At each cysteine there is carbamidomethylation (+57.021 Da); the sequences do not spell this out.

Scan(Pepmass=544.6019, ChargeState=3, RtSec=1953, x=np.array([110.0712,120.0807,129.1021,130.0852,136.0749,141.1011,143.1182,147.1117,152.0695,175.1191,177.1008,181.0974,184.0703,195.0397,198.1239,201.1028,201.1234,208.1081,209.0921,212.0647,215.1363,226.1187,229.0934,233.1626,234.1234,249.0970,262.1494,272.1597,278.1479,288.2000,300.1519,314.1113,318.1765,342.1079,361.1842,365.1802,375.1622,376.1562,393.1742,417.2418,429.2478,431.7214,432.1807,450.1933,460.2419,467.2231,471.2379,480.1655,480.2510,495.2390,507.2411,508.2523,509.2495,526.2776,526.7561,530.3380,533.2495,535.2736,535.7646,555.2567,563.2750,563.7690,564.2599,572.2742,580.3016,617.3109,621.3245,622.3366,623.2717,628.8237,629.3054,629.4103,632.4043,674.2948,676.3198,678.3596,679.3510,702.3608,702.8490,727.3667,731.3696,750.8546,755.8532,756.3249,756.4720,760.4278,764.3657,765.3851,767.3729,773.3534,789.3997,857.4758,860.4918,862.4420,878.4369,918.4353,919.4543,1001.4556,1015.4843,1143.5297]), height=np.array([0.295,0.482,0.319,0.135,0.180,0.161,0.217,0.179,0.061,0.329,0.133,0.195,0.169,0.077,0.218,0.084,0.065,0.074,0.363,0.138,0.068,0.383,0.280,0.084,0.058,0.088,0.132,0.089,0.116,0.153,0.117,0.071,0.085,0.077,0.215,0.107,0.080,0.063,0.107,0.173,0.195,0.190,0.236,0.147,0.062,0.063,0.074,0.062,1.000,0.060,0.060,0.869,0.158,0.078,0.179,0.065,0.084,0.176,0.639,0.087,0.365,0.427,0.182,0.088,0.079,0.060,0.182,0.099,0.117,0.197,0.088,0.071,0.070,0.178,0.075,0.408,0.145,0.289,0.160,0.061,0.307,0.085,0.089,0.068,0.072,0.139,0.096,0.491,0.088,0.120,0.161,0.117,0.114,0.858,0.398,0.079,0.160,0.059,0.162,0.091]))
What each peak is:
y1 +R 175.1191
y2 +L 288.2000
y3 +E 417.2418
y6 +GEQ 731.3696
y7 +F 878.4369
y8 +H 1015.4843
y8 2+ 508.2523
y9 2+ +Q 572.2742
y10 2+ +I 628.8237
y11 2+ +F 702.3608
b2 +NN 229.0934
b3 +F 376.1562
b5 +IQ 617.3109
y9-H2O 2+ 563.2750
y9-NH3 2+ 563.7690
y12-NH3 2+ 750.8546
b2-NH3 212.0647
b4-H2O 471.2379
internal-FIQH 526.2776
imm. H 110.0712
imm. F 120.0807
Candidate sequences:
1. NNFIQHFGEQELR: high, 99%
Formula: C72H106N22O22
Error: -0.8 ppm
Explained intensity: 30%
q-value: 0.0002
Order taken from the database: G8-Q10

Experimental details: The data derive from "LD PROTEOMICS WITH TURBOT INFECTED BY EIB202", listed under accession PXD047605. Organism(s): Scophthalmus maximus. The sample: material: liver lipid droplets; time: 48 hours post-injection; treatment: PBS injection (control). The proteins had been digested by trypsin. Acquisition details: instrument Q Exactive HF, fragmentation HCD.